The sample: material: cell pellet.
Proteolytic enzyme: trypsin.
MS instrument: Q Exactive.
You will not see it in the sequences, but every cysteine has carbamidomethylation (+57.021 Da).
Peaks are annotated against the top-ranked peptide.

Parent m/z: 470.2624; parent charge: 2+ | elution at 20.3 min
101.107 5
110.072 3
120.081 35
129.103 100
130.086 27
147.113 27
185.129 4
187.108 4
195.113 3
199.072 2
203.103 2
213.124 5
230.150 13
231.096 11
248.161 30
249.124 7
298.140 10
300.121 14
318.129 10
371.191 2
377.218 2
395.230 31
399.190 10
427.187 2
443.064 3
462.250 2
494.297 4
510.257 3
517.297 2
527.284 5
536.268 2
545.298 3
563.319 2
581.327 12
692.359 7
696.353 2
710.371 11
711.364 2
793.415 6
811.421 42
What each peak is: y1 (147.113); y2 (248.161); y3 (395.230); y4 (494.297); y5 (581.327); y6 (710.371); y7 (811.421); b2 (230.150); b5 (545.298); b6 (692.359); b7 (793.415); y1-18 (129.103); y1-17 (130.086); y3-18 (377.218); y5-18 (563.319); b2-17 (213.124); b5-18 (527.284); a1 (101.107); a5 (517.297); internal SV (187.108); internal TE-28 (203.103); internal TE (231.096); internal FT (249.124); internal TES-18 (300.121); internal TES (318.129); imm(F) (120.081)
Match: KTESVFTK (0.99)
Modified residues: none; Elemental formula: C42H70N10O14; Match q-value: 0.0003; Protein match: Ig-like domain-containing protein (HMPREF9195_00510, A0AA87TFS6); Position in protein: 806-813; Order not shown by the fragments: none